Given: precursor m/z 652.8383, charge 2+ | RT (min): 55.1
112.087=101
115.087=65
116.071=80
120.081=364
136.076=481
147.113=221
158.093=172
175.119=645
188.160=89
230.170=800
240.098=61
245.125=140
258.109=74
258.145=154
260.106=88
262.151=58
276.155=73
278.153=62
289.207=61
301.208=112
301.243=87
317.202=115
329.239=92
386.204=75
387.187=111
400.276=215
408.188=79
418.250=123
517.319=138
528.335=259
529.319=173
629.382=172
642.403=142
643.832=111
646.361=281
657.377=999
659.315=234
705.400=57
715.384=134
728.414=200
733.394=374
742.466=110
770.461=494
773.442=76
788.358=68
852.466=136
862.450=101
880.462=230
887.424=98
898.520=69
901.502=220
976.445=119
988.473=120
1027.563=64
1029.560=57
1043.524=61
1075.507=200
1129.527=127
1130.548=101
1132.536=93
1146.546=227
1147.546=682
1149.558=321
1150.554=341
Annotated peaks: {"175.12": "y1", "262.15": "y2", "659.32": "y5", "788.36": "y6", "887.42": "y7", "988.47": "y8", "317.20": "b1", "418.25": "b2", "517.32": "b3", "646.36": "b4", "733.39": "b5", "880.46": "b6", "1043.52": "b7", "1130.55": "b8", "158.09": "y1-NH3", "245.13": "y2-NH3", "408.19": "y3-NH3", "715.38": "b5-H2O", "862.45": "b6-H2O", "289.21": "a1", "705.40": "a5", "852.47": "a6", "643.83": "prec-H2O 2+", "112.09": "imm. R-NH3", "120.08": "imm. F", "136.08": "imm. Y", "230.17": "tag ion"}
Peptide call: (+229.16)-STVESFYSR (very strong, 99%)
Mods: a TMT 6/10/11-plex tag on the N-terminus | Chemical formula: C55[13C]4H90N13[15N]O19 | Mass error: +0.7 ppm | Cleavages seen: 8 of 8 | Protein match: TAF5-like RNA polymerase II p300/CBP-associated factor-associated factor 65 kDa subunit 5L (TAF5L, O75529) | Residues: 114-122 | Protein's organism: Homo sapiens | Order not shown by the fragments: none

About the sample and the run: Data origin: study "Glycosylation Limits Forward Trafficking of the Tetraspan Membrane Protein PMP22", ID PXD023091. The sample was taken from Homo sapiens. Sample conditions: strain: HEK293; material: cell lysate; treatment: anti-myc co-immunoprecipitation (PMP22 bait); extract: anti-myc immunoprecipitate; method: TMT 6-plex, MudPIT LC-MS/MS. Enzymatic digestion was performed using trypsin. Tandem mass spectra were obtained by HCD.